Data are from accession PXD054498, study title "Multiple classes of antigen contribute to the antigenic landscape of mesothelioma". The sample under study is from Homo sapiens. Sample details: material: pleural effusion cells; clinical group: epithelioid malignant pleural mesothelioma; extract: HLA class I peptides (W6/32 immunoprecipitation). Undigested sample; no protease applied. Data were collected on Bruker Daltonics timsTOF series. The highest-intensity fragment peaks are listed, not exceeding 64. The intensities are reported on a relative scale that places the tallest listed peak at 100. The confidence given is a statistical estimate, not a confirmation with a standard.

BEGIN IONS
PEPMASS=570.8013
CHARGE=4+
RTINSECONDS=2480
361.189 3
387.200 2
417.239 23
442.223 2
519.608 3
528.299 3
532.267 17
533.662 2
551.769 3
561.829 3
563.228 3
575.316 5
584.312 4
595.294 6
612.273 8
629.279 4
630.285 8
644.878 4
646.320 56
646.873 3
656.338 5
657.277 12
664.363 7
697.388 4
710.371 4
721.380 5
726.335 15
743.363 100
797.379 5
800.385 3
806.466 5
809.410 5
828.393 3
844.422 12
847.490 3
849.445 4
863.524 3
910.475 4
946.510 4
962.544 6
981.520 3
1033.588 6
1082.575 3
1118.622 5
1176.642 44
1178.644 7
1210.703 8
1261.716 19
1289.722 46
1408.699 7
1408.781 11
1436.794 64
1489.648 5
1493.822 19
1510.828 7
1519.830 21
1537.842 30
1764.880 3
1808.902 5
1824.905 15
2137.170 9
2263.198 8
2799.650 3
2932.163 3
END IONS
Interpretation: (+42.01)-TAIKHALQRDIFTPNDERL (prob. 99%)
Modified residues: acetylation on the N-terminus | Chemical formula: C100H162N30O31 | Calculated mass: 2279.2022 Da | Precursor mass error: -11.4 ppm | Cleavages seen: 11 of 18 | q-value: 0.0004 | From protein: Exocyst complex component 1 (EXOC1, Q9NV70) | Location: 2-20 | Neutral mass: 2279.176 Da
Peak assignments:
mz,ion
417.239,y3
532.267,y4
646.320,y5
743.363,y6
844.422,y7
1824.905,y15
1033.588,y17++
2137.170,y18
664.363,b6
1176.642,b10
1289.722,b11
1436.794,b12
1537.842,b13
629.279,y5-NH3
726.335,y6-NH3
800.385,y13-NH3++
575.316,b5-H2O
710.371,b12-NH3++
1519.830,b13-H2O
809.410,b14-NH3++
1261.716,a11
1408.781,a12
612.273,int. PNDER